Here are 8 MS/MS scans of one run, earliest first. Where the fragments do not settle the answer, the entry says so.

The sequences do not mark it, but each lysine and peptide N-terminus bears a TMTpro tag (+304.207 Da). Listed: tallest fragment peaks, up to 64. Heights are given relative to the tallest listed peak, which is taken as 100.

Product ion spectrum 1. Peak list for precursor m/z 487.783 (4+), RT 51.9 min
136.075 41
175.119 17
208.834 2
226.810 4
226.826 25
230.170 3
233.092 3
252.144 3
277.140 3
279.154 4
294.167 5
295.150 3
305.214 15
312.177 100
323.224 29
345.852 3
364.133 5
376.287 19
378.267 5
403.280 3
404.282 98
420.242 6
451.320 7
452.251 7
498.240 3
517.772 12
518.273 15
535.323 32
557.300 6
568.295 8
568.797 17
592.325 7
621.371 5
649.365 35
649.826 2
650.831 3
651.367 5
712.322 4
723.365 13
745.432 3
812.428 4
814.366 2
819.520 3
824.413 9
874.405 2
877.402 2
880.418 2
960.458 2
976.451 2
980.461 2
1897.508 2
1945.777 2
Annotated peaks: nothing assigned
Likeliest peptide: unknown

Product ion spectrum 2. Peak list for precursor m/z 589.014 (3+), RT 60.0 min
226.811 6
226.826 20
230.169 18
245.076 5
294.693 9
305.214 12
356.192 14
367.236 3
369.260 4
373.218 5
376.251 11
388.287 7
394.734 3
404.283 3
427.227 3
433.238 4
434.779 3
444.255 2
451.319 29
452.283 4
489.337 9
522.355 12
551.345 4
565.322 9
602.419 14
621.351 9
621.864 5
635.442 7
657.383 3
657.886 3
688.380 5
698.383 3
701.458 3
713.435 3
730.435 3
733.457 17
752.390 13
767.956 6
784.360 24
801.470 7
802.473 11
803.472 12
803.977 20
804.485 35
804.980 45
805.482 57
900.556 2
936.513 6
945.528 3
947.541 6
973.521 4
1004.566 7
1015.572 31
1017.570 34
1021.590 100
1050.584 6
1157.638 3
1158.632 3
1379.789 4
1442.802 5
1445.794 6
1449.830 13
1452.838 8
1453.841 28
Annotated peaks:
451.319: y(1) +K
294.693: y(2)(2+) +H
701.458: y(3) +L
900.556: y(5) +AQ
376.251: b(1) +A
621.351: b(4) +SGT
752.390: b(5) +M
936.513: b(7) +LA
305.214: cleaved tag
Likeliest peptide: ASGTMLAQLHK, 90%
Formula: C65[13C]14H135N17[15N]4O21S; Intensity explained: 12%; Protein: Homoserine kinase (thrB, Q6MLG6); Location: 129-139; Residues the ladder does not order: S2-T4
Apparently also in the isolation window: ALIMAPTR, charge 2, m/z 588.86; its peaks: y(3) 373.218, y(4) 444.255, b(2) 489.337, b(3) 602.419, y(6) 688.380, b(4) 733.457

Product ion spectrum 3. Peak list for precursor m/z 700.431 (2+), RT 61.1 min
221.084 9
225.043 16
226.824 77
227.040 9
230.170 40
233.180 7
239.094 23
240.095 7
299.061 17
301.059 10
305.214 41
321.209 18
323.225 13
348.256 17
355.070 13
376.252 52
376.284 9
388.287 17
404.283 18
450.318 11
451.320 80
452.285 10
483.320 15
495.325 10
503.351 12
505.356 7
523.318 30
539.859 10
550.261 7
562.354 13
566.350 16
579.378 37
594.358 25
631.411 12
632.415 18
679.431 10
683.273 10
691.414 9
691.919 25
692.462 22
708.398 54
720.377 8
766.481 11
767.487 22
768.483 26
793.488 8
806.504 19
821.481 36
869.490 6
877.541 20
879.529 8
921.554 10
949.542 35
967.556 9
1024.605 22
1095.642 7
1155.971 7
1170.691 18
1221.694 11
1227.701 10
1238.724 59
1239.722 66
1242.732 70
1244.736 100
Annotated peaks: nothing assigned
Likeliest peptide: unidentified

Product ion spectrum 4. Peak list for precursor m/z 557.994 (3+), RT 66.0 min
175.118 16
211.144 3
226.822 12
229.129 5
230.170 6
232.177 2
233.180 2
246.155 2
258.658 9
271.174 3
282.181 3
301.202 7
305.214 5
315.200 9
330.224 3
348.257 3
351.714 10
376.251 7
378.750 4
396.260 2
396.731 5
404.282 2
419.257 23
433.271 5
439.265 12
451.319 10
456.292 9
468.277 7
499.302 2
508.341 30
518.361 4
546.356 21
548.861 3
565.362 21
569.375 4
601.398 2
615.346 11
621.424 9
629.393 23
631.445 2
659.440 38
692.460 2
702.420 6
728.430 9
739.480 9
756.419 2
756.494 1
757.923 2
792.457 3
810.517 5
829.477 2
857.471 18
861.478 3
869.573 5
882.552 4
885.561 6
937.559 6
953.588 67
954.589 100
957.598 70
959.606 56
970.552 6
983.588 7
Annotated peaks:
451.319: y(1) +K
508.341: y(2) +G
565.362: y(3) +G
702.420: y(4) +H
351.714: y(4)(2+)
468.277: b(1) +Y
615.346: b(2) +F
728.430: b(3) +I
857.471: b(4) +E
970.552: b(5) +L
829.477: a(4)
305.214: cleaved tag
Likeliest peptide: YFIELHGGK, 99%
Formula: C67[13C]14H124N14[15N]4O19; Intensity explained: 18%; Protein: histidine kinase (Bd1506, Q6MMW7); Location: 586-594; Residues the ladder does not order: none
Apparently also in the isolation window: AGILPIAR, charge 2, m/z 557.87; its peaks: y(1) 175.118, y(2) 246.155, b(2) 433.271, y(4) 456.292, b(3) 546.356, y(5) 569.375, b(4) 659.440, y(7) 739.480, b(5) 756.494, b(6) 869.573

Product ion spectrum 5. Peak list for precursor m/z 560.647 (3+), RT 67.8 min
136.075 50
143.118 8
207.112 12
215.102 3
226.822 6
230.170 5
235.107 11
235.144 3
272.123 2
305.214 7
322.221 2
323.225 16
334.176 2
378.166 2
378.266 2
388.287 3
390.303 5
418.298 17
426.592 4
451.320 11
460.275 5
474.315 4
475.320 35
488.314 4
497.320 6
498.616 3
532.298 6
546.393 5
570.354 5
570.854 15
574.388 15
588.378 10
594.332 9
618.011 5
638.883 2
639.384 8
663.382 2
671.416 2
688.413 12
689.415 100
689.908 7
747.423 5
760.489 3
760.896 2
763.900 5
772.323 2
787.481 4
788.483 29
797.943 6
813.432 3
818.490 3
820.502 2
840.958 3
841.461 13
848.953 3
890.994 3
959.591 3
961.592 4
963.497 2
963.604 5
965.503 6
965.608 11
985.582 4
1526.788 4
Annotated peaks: nothing assigned
Likeliest peptide: unassigned

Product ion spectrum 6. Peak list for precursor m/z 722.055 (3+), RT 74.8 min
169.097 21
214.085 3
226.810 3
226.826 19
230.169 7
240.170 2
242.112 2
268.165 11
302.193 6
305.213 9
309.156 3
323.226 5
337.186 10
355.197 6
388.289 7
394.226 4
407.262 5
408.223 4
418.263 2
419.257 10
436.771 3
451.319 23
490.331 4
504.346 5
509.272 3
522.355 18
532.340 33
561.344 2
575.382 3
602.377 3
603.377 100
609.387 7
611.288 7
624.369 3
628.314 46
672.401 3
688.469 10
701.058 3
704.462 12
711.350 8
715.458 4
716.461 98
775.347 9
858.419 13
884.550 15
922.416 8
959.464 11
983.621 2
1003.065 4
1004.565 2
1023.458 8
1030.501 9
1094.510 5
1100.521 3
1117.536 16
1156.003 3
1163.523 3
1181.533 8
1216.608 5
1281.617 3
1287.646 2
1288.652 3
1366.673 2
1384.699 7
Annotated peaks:
628.314: y(5)
775.347: y(6) +M(+15.99)
922.416: y(7) +F
1023.458: y(8) +T
1094.510: y(9) +A
1181.533: y(10) +S
419.257: b(1) +N
532.340: b(2) +L
603.377: b(3) +A
716.461: b(4) +I
884.550: b(6) +PA
983.621: b(7) +V
611.288: y(5)-NH3
711.350: y(6)-CH4SO
858.419: y(7)-CH4SO
959.464: y(8)-CH4SO
1030.501: y(9)-CH4SO
1117.536: y(10)-CH4SO
1163.523: y(10)-H2O
1216.608: y(11)-CH4SO
1287.646: y(12)-CH4SO
1384.699: y(13)-CH4SO
504.346: a(2)
575.382: a(3)
688.469: a(4)
169.097: int PA
268.165: int PAV
355.197: int PAVS
305.213: cleaved tag
1288.652: y(12)-CH4SO isotope
Likeliest peptide: NLAIPAVSATFM(+15.99)PNNQR, 99%
Formula: C88[13C]7H155N25[15N]2O28S; Intensity explained: 72%; Protein: NADH dehydrogenase I chain G (nuoG, Q6MIR8); Location: 467-483; Residues the ladder does not order: P5-A6, P13-R17

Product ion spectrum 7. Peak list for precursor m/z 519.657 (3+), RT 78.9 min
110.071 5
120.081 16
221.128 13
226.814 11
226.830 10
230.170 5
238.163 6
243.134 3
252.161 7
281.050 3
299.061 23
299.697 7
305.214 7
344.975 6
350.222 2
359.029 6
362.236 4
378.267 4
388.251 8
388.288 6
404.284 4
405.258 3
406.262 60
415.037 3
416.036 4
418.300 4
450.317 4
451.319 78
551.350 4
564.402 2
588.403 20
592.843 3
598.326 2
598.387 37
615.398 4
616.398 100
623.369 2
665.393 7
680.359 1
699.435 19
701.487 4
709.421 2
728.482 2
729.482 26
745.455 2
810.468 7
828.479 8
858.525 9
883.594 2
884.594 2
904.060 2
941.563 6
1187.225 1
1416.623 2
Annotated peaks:
451.319: y(1) +K
598.387: y(2) +F
299.697: y(2)(2+)
699.435: y(3) +T
350.222: y(3)(2+)
828.479: y(4) +E
941.563: y(5) +L
406.262: b(1) +T
616.398: b(3) +PL
729.482: b(4) +L
858.525: b(5) +E
810.468: y(4)-H2O
378.267: a(1)
588.403: a(3)
701.487: a(4)
243.134: int LE
120.081: Imm-F
305.214: cleaved tag
Likeliest peptide: TPLLETFK, 99%
Formula: C61[13C]14H123N11[15N]4O19; Intensity explained: 70%; Protein: Cell division protein FtsZ (ftsZ, Q6MIG9); Location: 177-184; Residues the ladder does not order: P2-L3

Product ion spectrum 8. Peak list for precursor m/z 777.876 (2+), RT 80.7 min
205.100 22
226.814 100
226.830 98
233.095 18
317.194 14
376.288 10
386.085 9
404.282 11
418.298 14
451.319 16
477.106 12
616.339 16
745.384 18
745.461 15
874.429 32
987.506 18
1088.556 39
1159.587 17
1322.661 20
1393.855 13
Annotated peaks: nothing assigned
Likeliest peptide: not identified

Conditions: Organism of origin: Bdellovibrio bacteriovorus HD100. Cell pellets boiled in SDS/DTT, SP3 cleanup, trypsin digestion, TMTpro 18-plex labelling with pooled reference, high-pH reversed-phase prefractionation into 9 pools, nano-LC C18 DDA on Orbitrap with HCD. Conditions of this sample: strain: HD100 and K-12 MG1655; material: cell pellet; genotype: wild type; medium: Ca/HEPES buffer. Proteins were digested with trypsin. Acquired on Orbitrap Fusion Lumos.